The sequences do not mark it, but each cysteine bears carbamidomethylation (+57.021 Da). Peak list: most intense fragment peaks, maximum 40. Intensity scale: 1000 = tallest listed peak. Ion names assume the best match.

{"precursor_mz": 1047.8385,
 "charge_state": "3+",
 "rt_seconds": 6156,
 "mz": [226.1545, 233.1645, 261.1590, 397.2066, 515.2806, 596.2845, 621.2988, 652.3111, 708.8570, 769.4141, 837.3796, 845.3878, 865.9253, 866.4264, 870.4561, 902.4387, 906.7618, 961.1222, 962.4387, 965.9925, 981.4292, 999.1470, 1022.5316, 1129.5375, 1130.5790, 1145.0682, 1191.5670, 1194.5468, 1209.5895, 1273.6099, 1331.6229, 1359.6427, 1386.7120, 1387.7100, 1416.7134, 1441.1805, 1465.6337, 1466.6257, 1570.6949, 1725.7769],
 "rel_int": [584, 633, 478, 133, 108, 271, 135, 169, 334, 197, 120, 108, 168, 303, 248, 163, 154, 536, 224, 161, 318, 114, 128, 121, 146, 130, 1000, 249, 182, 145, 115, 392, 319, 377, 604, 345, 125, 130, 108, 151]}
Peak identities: y5 = 621.2988, y7 +SE = 837.3796, y9 +GS = 981.4292, y11 +PL = 1191.5670, y11(2+) = 596.2845, y13 +PK = 1416.7134, y13(2+) = 708.8570, y16(2+) +ESV = 866.4264, y18(2+) +KA = 965.9925, y19(2+) +L = 1022.5316, y23(2+) = 1273.6099, y25(2+) +GD = 1359.6427, y25(3+) = 906.7618, y26(2+) +Y = 1441.1805, b2 +FL = 261.1590, b15 = 1725.7769, a2 = 233.1645, int(PK) = 226.1545
Sequence: FLYGDEEEDLKAESVPKPLGSSESEVMR, probability 0.90
Modified residues: none
Theoretical neutral mass: 3140.4860 Da
Error: +2.4 ppm
Bond coverage: 11 of 27
Observed mass: 3140.494 Da

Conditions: The sample analysed here came from Homo sapiens. The sample: strain: LoVo. Peptides were produced with trypsin as the protease. Acquired with HCD fragmentation.